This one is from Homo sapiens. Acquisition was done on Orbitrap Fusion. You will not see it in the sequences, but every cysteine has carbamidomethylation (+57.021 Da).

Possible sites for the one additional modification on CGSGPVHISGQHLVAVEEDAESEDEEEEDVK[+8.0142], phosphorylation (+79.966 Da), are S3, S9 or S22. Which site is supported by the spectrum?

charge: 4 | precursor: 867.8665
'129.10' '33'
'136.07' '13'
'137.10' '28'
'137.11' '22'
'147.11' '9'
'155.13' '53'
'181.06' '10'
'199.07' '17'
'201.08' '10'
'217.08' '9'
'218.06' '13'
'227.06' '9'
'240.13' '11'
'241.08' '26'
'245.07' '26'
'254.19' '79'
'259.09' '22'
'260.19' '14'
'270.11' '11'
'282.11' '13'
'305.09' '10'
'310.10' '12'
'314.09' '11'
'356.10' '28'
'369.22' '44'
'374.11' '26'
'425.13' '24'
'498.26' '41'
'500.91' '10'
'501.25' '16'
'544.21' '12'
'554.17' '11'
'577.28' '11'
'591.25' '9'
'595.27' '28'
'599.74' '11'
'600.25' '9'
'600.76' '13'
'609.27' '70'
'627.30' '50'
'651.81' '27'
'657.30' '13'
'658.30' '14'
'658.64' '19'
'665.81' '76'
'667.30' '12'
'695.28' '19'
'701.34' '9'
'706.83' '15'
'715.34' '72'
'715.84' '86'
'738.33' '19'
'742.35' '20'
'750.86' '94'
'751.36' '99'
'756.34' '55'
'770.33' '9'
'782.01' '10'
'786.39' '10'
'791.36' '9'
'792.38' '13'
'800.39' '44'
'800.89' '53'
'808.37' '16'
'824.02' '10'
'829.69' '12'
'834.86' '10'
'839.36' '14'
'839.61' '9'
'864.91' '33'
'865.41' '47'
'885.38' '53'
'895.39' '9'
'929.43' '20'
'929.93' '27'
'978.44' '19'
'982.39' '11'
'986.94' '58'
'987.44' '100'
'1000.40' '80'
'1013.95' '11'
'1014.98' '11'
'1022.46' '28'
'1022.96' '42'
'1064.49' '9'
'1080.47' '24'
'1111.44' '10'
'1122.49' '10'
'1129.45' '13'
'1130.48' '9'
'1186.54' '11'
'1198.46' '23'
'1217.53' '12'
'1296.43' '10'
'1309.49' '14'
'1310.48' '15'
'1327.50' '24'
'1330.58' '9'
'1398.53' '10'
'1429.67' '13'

The signal assigned to b13++ at 665.81, b14++ at 715.34 and b15++ at 750.86 is compatible with S22 and not with S9. A fit to b13++ at 665.81, b14++ at 715.34 and b15++ at 750.86 is obtained with S22 and not with S3. The peptide is CGSGPVHISGQHLVAVEEDAES[+79.9663]EDEEEEDVK[+8.0142]; the site is S22.

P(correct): 99%
Assignments: 155.13 = y1, 254.19 = y2, 369.22 = y3, 498.26 = y4, 627.30 = y5, 756.34 = y6, 885.38 = y7, 1000.40 = y8, 1129.45 = y9, 1296.43 = y10, 218.06 = b2, 305.09 = b3, 695.28 = b7, 808.37 = b8, 895.39 = b9, 1080.47 = b11, 1217.53 = b12, 609.27 = b12++, 665.81 = b13++, 1429.67 = b14, 715.34 = b14++, 750.86 = b15++, 500.91 = b15+++, 800.39 = b16++, 864.91 = b17++, 929.43 = b18++, 986.94 = b19++, 658.30 = b19+++, 1022.46 = b20++, 137.11 = y1-H2O, 738.33 = y6-H2O, 982.39 = y8-H2O, 1111.44 = y9-H2O, 1198.46 = y10-H3PO4, 599.74 = y10-H3PO4++, 1327.50 = y11-H3PO4, 1398.53 = y12-H3PO4, 600.76 = b12-NH3++, 657.30 = b13-NH3++, 706.83 = b14-NH3++, 742.35 = b15-NH3++, 978.44 = b19-NH3++, 1013.95 = b20-NH3++, 201.08 = internal AE, 217.08 = internal ED-CO, 227.06 = internal ED-H2O, 241.08 = internal EE-H2O, 245.07 = internal ED, 259.09 = internal EE, 356.10 = internal EED-H2O, 374.11 = internal EED, 501.25 = b15+++ iso1, 658.64 = b19+++ iso1, 715.84 = b14++ iso1, 751.36 = b15++ iso1, 800.89 = b16++ iso1, 865.41 = b17++ iso1, 929.93 = b18++ iso1, 987.44 = b19++ iso1, 1022.96 = b20++ iso1